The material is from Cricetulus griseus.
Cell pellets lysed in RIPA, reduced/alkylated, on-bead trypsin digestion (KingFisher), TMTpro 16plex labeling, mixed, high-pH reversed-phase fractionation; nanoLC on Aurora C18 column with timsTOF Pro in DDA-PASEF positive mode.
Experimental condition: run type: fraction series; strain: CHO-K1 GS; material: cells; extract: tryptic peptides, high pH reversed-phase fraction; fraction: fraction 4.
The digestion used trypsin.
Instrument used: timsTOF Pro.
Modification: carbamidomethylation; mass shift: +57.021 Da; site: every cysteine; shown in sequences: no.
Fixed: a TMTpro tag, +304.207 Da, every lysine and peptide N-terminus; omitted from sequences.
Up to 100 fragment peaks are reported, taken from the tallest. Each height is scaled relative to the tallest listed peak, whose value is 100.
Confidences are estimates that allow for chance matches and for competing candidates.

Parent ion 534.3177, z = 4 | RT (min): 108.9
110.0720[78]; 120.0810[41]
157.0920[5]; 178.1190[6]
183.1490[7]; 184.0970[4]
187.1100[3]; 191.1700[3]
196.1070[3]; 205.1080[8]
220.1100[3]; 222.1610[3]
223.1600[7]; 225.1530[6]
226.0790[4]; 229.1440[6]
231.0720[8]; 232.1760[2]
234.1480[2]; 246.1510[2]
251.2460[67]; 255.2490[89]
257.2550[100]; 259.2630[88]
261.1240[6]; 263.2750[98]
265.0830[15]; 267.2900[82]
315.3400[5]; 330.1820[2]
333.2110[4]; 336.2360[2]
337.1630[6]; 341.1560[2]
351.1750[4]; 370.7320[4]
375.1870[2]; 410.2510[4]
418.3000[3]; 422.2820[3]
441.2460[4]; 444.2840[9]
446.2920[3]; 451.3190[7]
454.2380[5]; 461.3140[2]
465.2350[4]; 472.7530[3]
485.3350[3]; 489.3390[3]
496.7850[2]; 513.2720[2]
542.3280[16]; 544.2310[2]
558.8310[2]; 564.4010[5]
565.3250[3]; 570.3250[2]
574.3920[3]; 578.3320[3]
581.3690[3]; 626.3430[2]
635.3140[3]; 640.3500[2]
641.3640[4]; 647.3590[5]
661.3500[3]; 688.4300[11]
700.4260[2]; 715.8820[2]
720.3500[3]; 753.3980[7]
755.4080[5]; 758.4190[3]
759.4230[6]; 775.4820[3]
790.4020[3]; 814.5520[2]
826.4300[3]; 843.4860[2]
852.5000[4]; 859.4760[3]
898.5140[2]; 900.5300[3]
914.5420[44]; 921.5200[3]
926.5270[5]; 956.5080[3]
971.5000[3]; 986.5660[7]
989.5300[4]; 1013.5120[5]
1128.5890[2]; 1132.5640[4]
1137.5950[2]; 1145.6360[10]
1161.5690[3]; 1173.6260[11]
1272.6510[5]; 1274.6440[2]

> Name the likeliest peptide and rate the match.
1) RPLQDVCFHLLK	fairly confident

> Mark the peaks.
y1: 451.32
y2: 564.40
y4: 814.55
b1: 461.31
b3²⁺: 336.24
b5: 914.54
b7: 1173.63
a7: 1145.64
H immonium: 110.07
F immonium: 120.08

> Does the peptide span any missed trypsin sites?
No missed cleavages.